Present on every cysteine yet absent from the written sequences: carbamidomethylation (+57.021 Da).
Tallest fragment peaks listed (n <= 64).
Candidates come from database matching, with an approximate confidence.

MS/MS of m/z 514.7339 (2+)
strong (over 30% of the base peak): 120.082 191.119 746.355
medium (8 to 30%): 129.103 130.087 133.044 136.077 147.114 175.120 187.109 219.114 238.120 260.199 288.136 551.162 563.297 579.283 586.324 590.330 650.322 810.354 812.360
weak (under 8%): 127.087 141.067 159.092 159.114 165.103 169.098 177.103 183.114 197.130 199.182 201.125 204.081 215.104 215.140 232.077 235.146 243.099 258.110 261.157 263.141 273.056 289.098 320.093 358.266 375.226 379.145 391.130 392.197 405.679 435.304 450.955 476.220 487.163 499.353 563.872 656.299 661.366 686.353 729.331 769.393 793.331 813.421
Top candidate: AFCAGM[Oxidation]DIK
Assignment confidence: firm
Modified residues: oxidation on M6
Molecular formula: C43H69N11O14S2
Theoretical neutral mass: 1027.4467 Da
Precursor mass error: +6.4 ppm
Intensity explained: 63%
Cleavages seen: 6 of 8
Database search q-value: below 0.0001
Observed mass: 1027.453 Da
Explained peaks: 147.114 y1+ | 260.199 y2+ | 375.226 y3+ | 579.283 y5+ | 650.322 y6+ | 810.354 y7+ | 405.679 y7++ | 219.114 b2+ | 379.145 b3+ | 129.103 y1-H2O+ | 130.087 y1-NH3+ | 586.324 y6-CH4SO+ | 746.355 y7-CH4SO+ | 793.331 y7-NH3+ | 191.119 a2+ | 204.081 internal CA-CO | 232.077 internal CA | 289.098 internal CAG | 320.093 internal GM[Oxidation]D | 391.130 internal AGM[Oxidation]D | 120.082 F immonium | 133.044 C(cam) immonium

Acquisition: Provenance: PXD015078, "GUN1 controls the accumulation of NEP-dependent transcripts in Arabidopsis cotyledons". Organism of origin: Arabidopsis thaliana. Recorded for this sample: strain: Col-0; genotype: wild type; material: seedlings (cotyledons); treatment: lincomycin; time: 6 days after sowing; extract: soluble protein fraction. The proteins had been digested by trypsin. Acquisition instrument: Q Exactive.